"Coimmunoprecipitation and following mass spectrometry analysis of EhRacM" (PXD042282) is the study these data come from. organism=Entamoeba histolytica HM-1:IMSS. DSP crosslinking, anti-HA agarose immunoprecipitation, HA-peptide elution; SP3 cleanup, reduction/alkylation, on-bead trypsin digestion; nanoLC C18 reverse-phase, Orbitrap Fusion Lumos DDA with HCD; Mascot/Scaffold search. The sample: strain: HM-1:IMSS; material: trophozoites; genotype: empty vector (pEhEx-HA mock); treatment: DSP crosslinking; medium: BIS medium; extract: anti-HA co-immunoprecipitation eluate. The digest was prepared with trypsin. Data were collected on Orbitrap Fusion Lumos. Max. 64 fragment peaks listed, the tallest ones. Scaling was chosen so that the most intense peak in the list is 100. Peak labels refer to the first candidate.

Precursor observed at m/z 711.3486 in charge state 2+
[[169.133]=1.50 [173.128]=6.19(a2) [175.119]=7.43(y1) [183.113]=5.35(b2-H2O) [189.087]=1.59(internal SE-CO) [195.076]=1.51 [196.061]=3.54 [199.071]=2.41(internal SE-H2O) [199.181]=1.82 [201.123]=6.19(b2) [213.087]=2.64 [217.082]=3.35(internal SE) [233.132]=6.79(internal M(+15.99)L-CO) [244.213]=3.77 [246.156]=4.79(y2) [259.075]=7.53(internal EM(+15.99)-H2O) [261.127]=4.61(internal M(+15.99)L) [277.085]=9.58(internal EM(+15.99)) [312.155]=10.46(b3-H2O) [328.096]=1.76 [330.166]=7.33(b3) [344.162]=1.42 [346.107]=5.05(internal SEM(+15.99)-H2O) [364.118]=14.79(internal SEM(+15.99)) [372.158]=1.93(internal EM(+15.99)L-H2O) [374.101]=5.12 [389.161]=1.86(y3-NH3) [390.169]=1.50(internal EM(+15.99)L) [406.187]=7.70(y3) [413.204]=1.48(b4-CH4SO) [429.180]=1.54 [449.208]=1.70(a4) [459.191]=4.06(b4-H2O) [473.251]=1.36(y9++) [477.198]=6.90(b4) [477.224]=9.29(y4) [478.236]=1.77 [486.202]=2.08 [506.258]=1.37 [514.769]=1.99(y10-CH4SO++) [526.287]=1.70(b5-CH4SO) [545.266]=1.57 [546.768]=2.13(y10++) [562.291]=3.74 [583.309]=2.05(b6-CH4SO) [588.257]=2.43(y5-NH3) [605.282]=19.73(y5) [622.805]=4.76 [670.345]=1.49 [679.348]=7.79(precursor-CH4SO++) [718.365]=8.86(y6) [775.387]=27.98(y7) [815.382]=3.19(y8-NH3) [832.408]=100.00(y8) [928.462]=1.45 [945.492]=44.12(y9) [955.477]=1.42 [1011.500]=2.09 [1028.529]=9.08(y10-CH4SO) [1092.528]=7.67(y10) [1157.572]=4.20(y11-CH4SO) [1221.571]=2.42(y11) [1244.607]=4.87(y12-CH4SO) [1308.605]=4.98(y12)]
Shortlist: {"ISEM(+15.99)LGGLQAC(+57.02)AR": "very high"}
Modified residues: oxidation on M4 and carbamidomethylation on C11 | Formula: C57H100N18O20S2 | Calculated mass: 1420.6803 Da | Error: +1.7 ppm | Explained intensity: 90% | Backbone bonds with an ion: 12 of 12 | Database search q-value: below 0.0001 | Protein: Myosin heavy chain (EHI_110180, C4LU72) | Protein's organism: Entamoeba histolytica | Measured neutral mass: 1420.683 Da | Order taken from the database: none